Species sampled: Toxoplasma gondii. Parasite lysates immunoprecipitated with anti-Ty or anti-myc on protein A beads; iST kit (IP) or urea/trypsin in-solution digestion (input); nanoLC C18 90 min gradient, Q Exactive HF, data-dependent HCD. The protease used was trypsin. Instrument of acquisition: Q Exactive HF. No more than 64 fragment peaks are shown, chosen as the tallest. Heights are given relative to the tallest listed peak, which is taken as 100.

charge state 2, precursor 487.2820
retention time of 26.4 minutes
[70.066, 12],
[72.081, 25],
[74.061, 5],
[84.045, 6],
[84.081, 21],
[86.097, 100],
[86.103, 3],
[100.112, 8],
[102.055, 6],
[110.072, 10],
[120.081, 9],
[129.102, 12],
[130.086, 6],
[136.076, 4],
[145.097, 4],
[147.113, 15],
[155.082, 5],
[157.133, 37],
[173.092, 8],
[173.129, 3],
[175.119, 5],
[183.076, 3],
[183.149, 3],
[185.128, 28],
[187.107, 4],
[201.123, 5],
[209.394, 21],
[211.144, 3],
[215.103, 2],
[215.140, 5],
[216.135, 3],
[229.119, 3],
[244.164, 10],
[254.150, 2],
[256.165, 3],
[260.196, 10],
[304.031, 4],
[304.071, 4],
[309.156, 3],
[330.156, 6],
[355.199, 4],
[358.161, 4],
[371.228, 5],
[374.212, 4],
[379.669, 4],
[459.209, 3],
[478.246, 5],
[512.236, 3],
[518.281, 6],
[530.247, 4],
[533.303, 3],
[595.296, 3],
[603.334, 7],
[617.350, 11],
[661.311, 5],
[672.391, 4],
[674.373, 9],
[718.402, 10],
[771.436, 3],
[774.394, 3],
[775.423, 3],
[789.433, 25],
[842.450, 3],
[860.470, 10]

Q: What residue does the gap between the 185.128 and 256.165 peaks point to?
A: A gap of 71.037 fits alanine (A), residue mass 71.037.

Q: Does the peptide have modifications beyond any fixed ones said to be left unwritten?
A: Nope.

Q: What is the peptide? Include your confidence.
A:
1. LAATVEEIK - confident, 99%

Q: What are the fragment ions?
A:
imm(V): 72.081
imm(T): 74.061
imm(E-18): 84.045
imm(K-17): 84.081
imm(L/I): 86.097
imm(E): 102.055
y1-18: 129.102
y1-17: 130.086
AT-28 internal: 145.097
y1: 147.113
AT-18 internal: 155.082
a2: 157.133
AT internal: 173.092
TV-28 internal: 173.129
b2: 185.128
TV internal: 201.123
VE internal: 229.119
b3: 256.165
y2: 260.196
VEE internal: 358.161
y3-18: 371.228
TVEE internal: 459.209
y4: 518.281
y5: 617.350
y6: 718.402
y7: 789.433
y8: 860.470

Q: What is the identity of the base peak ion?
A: m/z 86.097 is imm(L/I): the immonium ion of leucine or isoleucine.

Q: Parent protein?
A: Peptidase M16 inactive domain-containing protein (TGME49_214490, S8EZF6), residues 626 to 634.

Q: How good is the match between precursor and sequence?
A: The error is +0.3 ppm relative to the theoretical m/z of 487.2819.